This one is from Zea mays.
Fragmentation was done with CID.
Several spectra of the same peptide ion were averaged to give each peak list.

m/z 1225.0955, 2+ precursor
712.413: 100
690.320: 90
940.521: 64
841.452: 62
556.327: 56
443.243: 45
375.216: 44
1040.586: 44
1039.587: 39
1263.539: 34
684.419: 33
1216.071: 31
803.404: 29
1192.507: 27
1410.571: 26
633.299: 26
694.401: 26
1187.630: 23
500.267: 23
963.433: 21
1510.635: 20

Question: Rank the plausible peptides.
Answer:
1. LSELLGVEVVM[Oxidation]ANDC[Carbamidomethyl]IGEEVEK | 0.99

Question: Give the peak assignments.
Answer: 375.216 [y3]; 633.299 [y5]; 690.320 [y6]; 803.404 [y7]; 963.433 [y8]; 1192.507 [y10]; 1263.539 [y11]; 1410.571 [y12]; 443.243 [b4]; 556.327 [b5]; 712.413 [b7]; 841.452 [b8]; 940.521 [b9]; 1039.587 [b10]; 694.401 [b7-H2O]; 684.419 [a7]; 1216.071 [parent-H2O++]; 1040.586 [b10 M+1]